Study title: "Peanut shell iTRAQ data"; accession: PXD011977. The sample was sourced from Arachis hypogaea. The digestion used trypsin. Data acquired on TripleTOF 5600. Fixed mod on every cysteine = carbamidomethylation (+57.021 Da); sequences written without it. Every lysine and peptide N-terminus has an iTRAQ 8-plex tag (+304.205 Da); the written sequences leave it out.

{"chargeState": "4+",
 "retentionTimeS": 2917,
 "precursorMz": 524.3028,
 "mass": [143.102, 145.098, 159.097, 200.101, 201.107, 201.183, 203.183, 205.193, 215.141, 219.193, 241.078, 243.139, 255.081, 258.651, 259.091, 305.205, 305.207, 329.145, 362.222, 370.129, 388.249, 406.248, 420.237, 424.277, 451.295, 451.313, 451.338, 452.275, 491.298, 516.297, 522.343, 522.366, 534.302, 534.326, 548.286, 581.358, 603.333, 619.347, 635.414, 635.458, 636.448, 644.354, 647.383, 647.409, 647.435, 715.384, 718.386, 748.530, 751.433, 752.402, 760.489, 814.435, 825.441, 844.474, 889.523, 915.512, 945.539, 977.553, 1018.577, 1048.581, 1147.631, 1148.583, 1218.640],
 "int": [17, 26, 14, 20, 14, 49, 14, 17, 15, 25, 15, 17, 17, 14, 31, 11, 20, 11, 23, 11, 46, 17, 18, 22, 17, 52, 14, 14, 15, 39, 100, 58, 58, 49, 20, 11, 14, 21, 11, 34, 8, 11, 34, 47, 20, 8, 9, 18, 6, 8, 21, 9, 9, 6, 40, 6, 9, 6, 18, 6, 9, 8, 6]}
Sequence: TQLLEEEAQLLAK 0.99
Modified residues: only the fixed ones
Calculated monoisotopic mass: 2093.2193 Da
Error: -17.8 ppm
Matched intensity: 32%
Bonds covered: 12 of 12
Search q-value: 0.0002
Measured neutral mass: 2093.182 Da
Annotated peaks: 329.15 (int. EAQ), 406.25 (b1), 451.31 (y1), 516.30 (b2-H2O), 522.37 (y2), 534.33 (b2), 603.33 (y8^2), 635.46 (y3), 647.41 (b3), 748.53 (y4), 760.49 (b4), 889.52 (b5), 1018.58 (b6), 1147.63 (b7), 1218.64 (b8)